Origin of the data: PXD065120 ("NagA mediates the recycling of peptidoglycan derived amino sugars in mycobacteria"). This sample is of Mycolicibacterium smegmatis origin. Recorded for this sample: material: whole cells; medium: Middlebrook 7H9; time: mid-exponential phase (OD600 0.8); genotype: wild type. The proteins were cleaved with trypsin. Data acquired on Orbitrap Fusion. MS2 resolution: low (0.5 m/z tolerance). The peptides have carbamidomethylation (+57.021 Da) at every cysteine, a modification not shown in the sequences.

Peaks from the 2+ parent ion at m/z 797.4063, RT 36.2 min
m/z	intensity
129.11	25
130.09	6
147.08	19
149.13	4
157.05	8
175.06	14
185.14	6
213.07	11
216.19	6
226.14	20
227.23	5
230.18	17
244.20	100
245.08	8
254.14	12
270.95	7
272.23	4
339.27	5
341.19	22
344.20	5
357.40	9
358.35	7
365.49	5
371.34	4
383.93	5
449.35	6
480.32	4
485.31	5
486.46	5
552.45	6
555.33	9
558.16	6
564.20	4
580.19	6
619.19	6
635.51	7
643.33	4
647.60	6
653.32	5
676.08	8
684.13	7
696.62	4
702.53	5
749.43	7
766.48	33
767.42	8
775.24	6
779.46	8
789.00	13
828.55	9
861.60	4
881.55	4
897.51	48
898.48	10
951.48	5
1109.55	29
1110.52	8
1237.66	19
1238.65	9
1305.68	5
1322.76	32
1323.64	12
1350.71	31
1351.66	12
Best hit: RPGTPAADMPDQLPK
Confidence: 99%
Lower-ranked matches: n/a
Theoretical neutral mass: 1592.7981 Da | Error: -0.0 ppm | Matched intensity: 62% | Bond coverage: 7 of 14 | Source protein: tRNA-2-methylthio-N(6)-dimethylallyladenosine synthase (miaB, A0QVX5) | Precursor neutral mass: 1592.798 Da | Order taken from the database: R1-P2, G3-D8, P10-D11
What each peak is:
129.11	25	a1 or y1-H2O
130.09	6	?
147.08	19	y1
149.13	4	?
157.05	8	?
175.06	14	?
185.14	6	?
213.07	11	?
216.19	6	?
226.14	20	a2 or y2-H2O
227.23	5	?
230.18	17	?
244.20	100	y2
245.08	8	?
254.14	12	b2
270.95	7	?
272.23	4	?
339.27	5	y3-H2O
341.19	22	?
344.20	5	?
357.40	9	y3
358.35	7	?
365.49	5	?
371.34	4	?
383.93	5	?
449.35	6	?
480.32	4	?
485.31	5	y4
486.46	5	?
552.45	6	a6
555.33	9	b11 2+
558.16	6	?
564.20	4	?
580.19	6	?
619.19	6	?
635.51	7	?
643.33	4	?
647.60	6	?
653.32	5	?
676.08	8	?
684.13	7	?
696.62	4	?
702.53	5	?
749.43	7	b8-NH3
766.48	33	b8
767.42	8	b8 iso1
775.24	6	?
779.46	8	?
789.00	13	?
828.55	9	y7
861.60	4	?
881.55	4	?
897.51	48	b9
898.48	10	b9 iso1
951.48	5	?
1109.55	29	b11
1110.52	8	b11 iso1
1237.66	19	b12
1238.65	9	b12 iso1
1305.68	5	?
1322.76	32	a13 or y13-H2O
1323.64	12	?
1350.71	31	b13
1351.66	12	b13 iso1